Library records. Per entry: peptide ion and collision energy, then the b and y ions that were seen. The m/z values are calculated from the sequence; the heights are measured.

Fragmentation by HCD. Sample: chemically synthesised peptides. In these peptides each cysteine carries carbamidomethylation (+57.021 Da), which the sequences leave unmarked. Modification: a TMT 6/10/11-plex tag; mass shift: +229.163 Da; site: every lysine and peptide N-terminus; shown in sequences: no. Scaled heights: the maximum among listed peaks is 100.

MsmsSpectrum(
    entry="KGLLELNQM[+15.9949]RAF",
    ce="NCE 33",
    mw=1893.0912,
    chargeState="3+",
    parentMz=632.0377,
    peak_list=[(166.086, 11, "y1"), (237.123, 9, "y2"), (294.218, 14, "b1^2"), (322.728, 16, "b2^2"), (379.270, 64, "b3^2"), (393.224, 10, "y3"), (435.812, 42, "b4^2"), (448.226, 3, "y7^2"), (500.334, 100, "b5^2"), (540.260, 2, "y4"), (556.876, 43, "b6^2"), (613.897, 44, "b7^2"), (644.450, 1, "b2"), (668.318, 2, "y5"), (677.927, 25, "b8^2"), (751.444, 3, "b9^2"), (757.534, 3, "b3"), (782.361, 4, "y6"), (829.495, 1, "b10^2"), (895.445, 4, "y7"), (999.660, 3, "b5"), (1024.488, 3, "y8"), (1112.744, 1, "b6"), (1137.572, 2, "y9"), (1226.787, 1, "b7"), (1307.678, 1, "y11")]
)

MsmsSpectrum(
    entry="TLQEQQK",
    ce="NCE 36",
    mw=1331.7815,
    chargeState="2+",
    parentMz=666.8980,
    peak_list=[(331.218, 100, "b1"), (376.276, 92, "y1"), (444.302, 76, "b2"), (504.334, 72, "y2"), (572.361, 47, "b3"), (632.393, 59, "y3"), (701.403, 56, "b4"), (761.435, 64, "y4"), (829.462, 62, "b5"), (889.494, 89, "y5"), (957.520, 60, "b6"), (1002.578, 76, "y6")]
)

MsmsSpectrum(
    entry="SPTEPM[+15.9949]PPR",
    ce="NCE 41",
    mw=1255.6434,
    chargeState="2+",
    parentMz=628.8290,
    peak_list=[(175.119, 26, "y1"), (272.172, 7, "y2"), (317.202, 85, "b1"), (369.224, 44, "y3"), (414.255, 1, "b2"), (515.303, 18, "b3"), (613.313, 16, "y5"), (644.345, 100, "b4"), (741.398, 21, "b5"), (843.403, 2, "y7"), (888.433, 7, "b6"), (940.456, 5, "y8")]
)

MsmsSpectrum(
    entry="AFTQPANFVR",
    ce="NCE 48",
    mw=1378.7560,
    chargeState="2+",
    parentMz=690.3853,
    peak_list=[(175.119, 100, "y1"), (274.187, 10, "y2"), (301.207, 80, "b1"), (421.256, 8, "y3"), (448.276, 58, "b2"), (535.299, 4, "y4"), (549.323, 40, "b3"), (606.336, 3, "y5"), (677.382, 54, "b4"), (703.389, 17, "y6"), (774.435, 2, "b5"), (831.447, 3, "y7"), (845.472, 4, "b6"), (932.495, 4, "y8"), (959.515, 4, "b7"), (1079.563, 2, "y9")]
)

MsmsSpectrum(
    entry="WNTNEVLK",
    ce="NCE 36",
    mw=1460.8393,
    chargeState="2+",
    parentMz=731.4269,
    peak_list=[(376.276, 100, "y1"), (416.250, 49, "b1"), (489.360, 56, "y2"), (530.292, 25, "b2"), (588.428, 36, "y3"), (631.340, 13, "b3"), (745.383, 20, "b4"), (831.514, 23, "y5"), (874.426, 62, "b5"), (932.561, 24, "y6"), (973.494, 49, "b6"), (1046.604, 46, "y7"), (1086.578, 29, "b7")]
)

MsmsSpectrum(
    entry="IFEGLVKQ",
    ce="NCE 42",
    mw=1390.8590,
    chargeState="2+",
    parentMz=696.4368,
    peak_list=[(343.254, 100, "b1"), (504.334, 70, "y2"), (603.403, 31, "y3"), (619.365, 33, "b3"), (623.402, 15, "b7^2"), (676.387, 57, "b4"), (716.487, 6, "y4"), (773.508, 37, "y5"), (789.471, 61, "b5"), (888.539, 34, "b6"), (902.551, 16, "y6"), (1049.619, 31, "y7")]
)

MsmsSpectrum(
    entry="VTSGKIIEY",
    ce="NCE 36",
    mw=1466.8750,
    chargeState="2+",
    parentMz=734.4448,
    peak_list=[(182.081, 3, "y1"), (311.124, 1, "y2"), (329.239, 61, "b1"), (430.286, 27, "b2"), (466.302, 70, "b5^2"), (517.318, 15, "b3"), (522.845, 100, "b6^2"), (574.340, 12, "b4"), (579.387, 78, "b7^2"), (643.908, 89, "b8^2"), (894.550, 7, "y5"), (931.598, 7, "b5"), (951.571, 16, "y6"), (1038.603, 19, "y7"), (1044.682, 3, "b6"), (1139.651, 50, "y8"), (1157.766, 1, "b7")]
)

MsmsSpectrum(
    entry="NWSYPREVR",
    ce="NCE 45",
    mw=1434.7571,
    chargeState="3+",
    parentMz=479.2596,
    peak_list=[(175.119, 100, "y1"), (274.187, 70, "y2"), (280.169, 2, "y4^2"), (328.696, 5, "y5^2"), (344.213, 90, "b1"), (403.230, 15, "y3"), (410.227, 3, "y6^2"), (453.743, 4, "y7^2"), (517.274, 6, "b6^2"), (530.292, 46, "b2"), (546.783, 3, "y8^2"), (617.324, 40, "b3"), (656.384, 4, "y5"), (780.388, 6, "b4"), (819.447, 1, "y6"), (877.441, 2, "b5"), (906.479, 3, "y7")]
)

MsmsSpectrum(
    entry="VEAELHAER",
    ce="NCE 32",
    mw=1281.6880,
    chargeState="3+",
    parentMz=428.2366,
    peak_list=[(175.119, 32, "y1"), (256.632, 100, "y4^2"), (304.162, 13, "y2"), (313.174, 21, "y5^2"), (329.239, 15, "b1"), (375.199, 93, "y3"), (413.214, 3, "y7^2"), (454.756, 6, "b6^2"), (458.281, 38, "b2"), (477.736, 1, "y8^2"), (490.274, 1, "b7^2"), (512.258, 62, "y4"), (529.318, 46, "b3"), (554.795, 1, "b8^2"), (625.342, 12, "y5"), (658.361, 82, "b4"), (754.384, 3, "y6"), (771.445, 22, "b5"), (825.421, 2, "y7"), (954.464, 3, "y8")]
)

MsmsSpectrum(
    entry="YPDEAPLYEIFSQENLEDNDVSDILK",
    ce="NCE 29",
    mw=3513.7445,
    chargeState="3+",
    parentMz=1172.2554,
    peak_list=[(376.276, 100, "y1"), (393.234, 30, "b1"), (489.360, 76, "y2"), (602.444, 34, "y3"), (605.313, 20, "b3"), (717.471, 26, "y4"), (734.356, 22, "b4"), (804.503, 80, "y5"), (805.393, 94, "b5"), (902.446, 4, "b6"), (903.571, 26, "y6"), (1015.530, 64, "b7"), (1018.598, 22, "y7"), (1132.641, 28, "y8"), (1178.593, 36, "b8"), (1247.668, 52, "y9"), (1307.636, 74, "b9"), (1376.711, 52, "y10"), (1420.720, 52, "b10"), (1489.795, 14, "y11"), (1567.788, 36, "b11"), (1603.838, 18, "y12"), (1654.820, 12, "b12"), (1732.880, 10, "y13"), (1911.921, 4, "b14"), (1947.971, 4, "y15")]
)

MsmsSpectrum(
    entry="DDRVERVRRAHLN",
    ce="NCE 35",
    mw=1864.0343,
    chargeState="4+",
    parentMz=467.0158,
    peak_list=[(133.061, 5, "y1"), (246.145, 2, "y2"), (308.666, 5, "b3^2"), (345.197, 100, "b1"), (383.204, 2, "y3"), (384.223, 1, "y9^3"), (419.240, 2, "b8^3"), (433.259, 1, "y7^2"), (454.241, 22, "y4"), (460.224, 15, "b2"), (469.280, 24, "y11^3"), (471.274, 2, "b9^3"), (494.953, 1, "b10^3"), (507.622, 55, "y12^3"), (511.310, 2, "y8^2"), (540.640, 3, "b11^3"), (625.365, 2, "y10^2")]
)

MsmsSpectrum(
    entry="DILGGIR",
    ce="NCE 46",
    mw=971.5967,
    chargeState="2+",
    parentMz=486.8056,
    peak_list=[(175.119, 80, "y1"), (288.203, 3, "y2"), (345.197, 100, "b1"), (402.246, 17, "y4"), (458.281, 79, "b2"), (515.330, 13, "y5"), (571.365, 26, "b3"), (628.414, 86, "y6"), (685.408, 41, "b5")]
)